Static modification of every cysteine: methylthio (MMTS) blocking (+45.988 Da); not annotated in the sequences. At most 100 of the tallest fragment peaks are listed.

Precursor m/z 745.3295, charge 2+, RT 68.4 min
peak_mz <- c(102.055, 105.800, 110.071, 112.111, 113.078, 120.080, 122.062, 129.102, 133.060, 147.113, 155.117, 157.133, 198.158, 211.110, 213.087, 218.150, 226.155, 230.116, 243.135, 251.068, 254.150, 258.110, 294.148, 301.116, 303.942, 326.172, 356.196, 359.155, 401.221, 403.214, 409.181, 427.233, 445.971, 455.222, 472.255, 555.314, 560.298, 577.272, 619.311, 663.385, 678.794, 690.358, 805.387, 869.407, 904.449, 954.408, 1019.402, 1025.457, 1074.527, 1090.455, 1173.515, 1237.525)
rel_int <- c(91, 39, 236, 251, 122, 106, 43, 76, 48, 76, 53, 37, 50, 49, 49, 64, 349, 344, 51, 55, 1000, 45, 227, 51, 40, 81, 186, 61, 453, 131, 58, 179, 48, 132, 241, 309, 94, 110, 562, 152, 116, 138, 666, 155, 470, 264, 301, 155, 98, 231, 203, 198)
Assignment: (+26)-INFACSYPLDM(ox)K
Certainty: 90%
PTMs: an acetaldehyde adduct on the N-terminus and oxidation on M11
Precursor error: -0.5 ppm
Intensity explained: 44%
Bond coverage: 7 of 11
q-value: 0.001
Protein: Uromodulin (UMOD, P07911)
Residues: 421-432
Species: Homo sapiens
Observed mass: 1488.644 Da
Labelled peaks: 254.15 -> b2; 619.31 -> y5; 401.22 -> b3; 226.16 -> a2; 555.31 -> y5-CH4SO; 954.41 -> y8-CH4SO; 112.11 -> a1; 472.26 -> b4; 294.15 -> y2; 869.41 -> y7; 120.08 -> imm F; 326.17 -> internal-PLD; 129.10 -> y1-H2O; 147.11 -> y1

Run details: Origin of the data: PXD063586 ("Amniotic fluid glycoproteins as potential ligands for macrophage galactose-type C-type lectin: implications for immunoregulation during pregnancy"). The sample is from Homo sapiens. Experimental condition: material: amniotic fluid. Peptides were produced with trypsin as the protease. For these measurements the instrument was Orbitrap Exploris 480.